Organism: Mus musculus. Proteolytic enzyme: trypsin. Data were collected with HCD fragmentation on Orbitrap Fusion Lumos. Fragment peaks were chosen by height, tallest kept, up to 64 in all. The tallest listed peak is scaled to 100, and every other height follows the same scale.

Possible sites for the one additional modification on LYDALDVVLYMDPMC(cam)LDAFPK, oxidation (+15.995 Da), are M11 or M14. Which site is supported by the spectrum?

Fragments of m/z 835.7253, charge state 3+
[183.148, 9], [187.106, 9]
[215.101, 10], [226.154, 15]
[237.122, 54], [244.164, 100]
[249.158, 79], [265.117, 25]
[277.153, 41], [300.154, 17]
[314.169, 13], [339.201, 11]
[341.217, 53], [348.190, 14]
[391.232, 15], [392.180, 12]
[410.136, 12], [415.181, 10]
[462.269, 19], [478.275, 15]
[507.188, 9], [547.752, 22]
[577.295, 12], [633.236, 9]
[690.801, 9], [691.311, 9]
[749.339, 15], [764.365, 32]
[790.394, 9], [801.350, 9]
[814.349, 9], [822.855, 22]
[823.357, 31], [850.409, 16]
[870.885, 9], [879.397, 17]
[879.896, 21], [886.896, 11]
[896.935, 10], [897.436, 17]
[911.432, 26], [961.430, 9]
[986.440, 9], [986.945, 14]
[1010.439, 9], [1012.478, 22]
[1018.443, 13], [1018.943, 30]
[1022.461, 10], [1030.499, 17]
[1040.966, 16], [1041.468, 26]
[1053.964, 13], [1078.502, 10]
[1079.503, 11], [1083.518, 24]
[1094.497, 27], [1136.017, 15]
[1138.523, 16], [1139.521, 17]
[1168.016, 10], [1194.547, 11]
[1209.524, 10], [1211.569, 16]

The site is M14, and the peptide is written LYDALDVVLYMDPM(ox)C(cam)LDAFPK. The modification must be on M14, not on M11, to fit y9(2+) at 547.752, y9 at 1094.497 and y10 at 1209.524.

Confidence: good, 95%
What each peak is:
- y2, 244.164
- y3, 391.232
- y4, 462.269
- y5, 577.295
- y7, 850.409
- y9, 1094.497
- y9(2+), 547.752
- y10, 1209.524
- b2, 277.153
- b3, 392.180
- b7, 790.394
- y2-H2O, 226.154
- y9-CH4SO, 1030.499
- a2, 249.158
- internal DAL, 300.154
- internal DVV, 314.169
- internal YMD, 410.136
- internal DALD, 415.181
- internal YMDP, 507.188
- internal PM(ox)C(cam)LD, 633.236